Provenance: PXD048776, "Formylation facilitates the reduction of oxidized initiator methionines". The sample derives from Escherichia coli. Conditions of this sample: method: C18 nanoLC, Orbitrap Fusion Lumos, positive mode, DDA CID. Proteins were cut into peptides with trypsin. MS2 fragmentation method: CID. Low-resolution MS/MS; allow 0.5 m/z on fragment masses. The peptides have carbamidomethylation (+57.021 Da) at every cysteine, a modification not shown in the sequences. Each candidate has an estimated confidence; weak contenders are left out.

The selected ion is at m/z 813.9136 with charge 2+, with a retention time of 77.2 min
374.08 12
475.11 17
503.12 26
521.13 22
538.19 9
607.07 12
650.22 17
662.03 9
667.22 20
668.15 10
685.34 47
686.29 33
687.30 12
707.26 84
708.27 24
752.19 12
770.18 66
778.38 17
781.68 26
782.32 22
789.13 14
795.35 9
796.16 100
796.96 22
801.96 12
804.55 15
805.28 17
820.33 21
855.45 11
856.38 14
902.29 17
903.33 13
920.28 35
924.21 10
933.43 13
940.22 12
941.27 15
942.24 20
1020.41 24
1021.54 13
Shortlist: {"SPM(+15.99)FQSLLPQYATK": "90%"}
Modifications: oxidation on M3 | Calculated mass: 1625.8123 Da | Matched intensity: 34% | Cleavages seen: 5 of 13 | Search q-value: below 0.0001 | Protein: Sorbitol-6-phosphate 2-dehydrogenase (srlD, P05707) | Position in protein: 190-203 | Order not fixed by the main ion series: P2-Q5, P9-K14
Peak annotations:
- 707.26: y6
- 820.33: y7
- 933.43: y8
- 1020.41: y9
- 770.18: y13++
- 607.07: b5
- 920.28: b8
- 902.29: b8-H2O
- 708.27: y6 13C
- 1021.54: y9 13C